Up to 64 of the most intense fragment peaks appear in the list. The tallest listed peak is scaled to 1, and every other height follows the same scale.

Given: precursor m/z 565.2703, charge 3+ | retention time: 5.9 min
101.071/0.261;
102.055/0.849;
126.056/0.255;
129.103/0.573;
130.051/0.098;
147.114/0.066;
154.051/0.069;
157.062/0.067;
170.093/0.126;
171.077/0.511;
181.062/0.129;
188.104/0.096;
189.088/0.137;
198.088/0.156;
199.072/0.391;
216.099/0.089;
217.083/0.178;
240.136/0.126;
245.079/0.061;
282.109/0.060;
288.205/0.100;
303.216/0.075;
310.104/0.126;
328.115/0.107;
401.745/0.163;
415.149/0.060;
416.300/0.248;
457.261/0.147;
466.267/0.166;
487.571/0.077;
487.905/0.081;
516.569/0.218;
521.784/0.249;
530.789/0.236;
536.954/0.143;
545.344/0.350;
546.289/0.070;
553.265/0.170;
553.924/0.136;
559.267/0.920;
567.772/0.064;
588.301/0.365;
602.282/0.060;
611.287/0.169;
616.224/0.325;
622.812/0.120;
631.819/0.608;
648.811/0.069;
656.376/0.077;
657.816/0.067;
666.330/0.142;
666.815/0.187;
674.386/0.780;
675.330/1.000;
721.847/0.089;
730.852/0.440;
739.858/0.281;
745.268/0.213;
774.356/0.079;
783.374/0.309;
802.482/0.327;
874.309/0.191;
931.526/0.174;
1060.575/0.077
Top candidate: QSESSDEEKEELRK
Est. probability: 99%
Next best: none close
Modified residues: none | Calculated monoisotopic mass: 1692.7802 Da | Share of listed intensity explained: 79% | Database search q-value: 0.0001 | Protein's organism: Saccharomyces cerevisiae | Order not fixed by the main ion series: none
Identified fragments: 101.07 is a1 | 102.06 is E immonium | 129.10 is y1-H2O | 147.11 is y1 | 188.10 is a2 | 189.09 is internal-SE-CO | 198.09 is b2-H2O | 199.07 is b2-NH3 | 216.10 is b2 | 217.08 is internal-SE | 245.08 is internal-DE | 303.22 is y2 | 328.12 is b3-NH3 | 401.75 is y6++ | 415.15 is b4-NH3 | 416.30 is y3 | 457.26 is y7-H2O++ | 466.27 is y7++ | 521.78 is y8-H2O++ | 530.79 is y8++ | 545.34 is y4 | 559.27 is prec-H2O+++ | 588.30 is y9++ | 616.22 is b6-H2O | 622.81 is y10-H2O++ | 631.82 is y10++ | 656.38 is y5-H2O | 666.33 is y11-H2O++ | 666.82 is y11-NH3++ | 674.39 is y5 | 675.33 is y11++ | 730.85 is y12-H2O++ | 739.86 is y12++ | 745.27 is b7-H2O | 774.36 is b13++ | 783.37 is y13++ | 802.48 is y6 | 874.31 is b8-H2O | 931.53 is y7 | 1060.58 is y8

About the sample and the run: organism=Saccharomyces cerevisiae. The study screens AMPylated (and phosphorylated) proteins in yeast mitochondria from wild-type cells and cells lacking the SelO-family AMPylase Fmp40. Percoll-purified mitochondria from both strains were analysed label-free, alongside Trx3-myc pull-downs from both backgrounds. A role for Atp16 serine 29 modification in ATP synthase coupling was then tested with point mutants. Experimental condition: material: mitochondria; genotype: fmp40 deletion; method: Orbitrap Exploris 480, DDA positive mode. The enzyme used for digestion was trypsin. The method of fragmentation was HCD.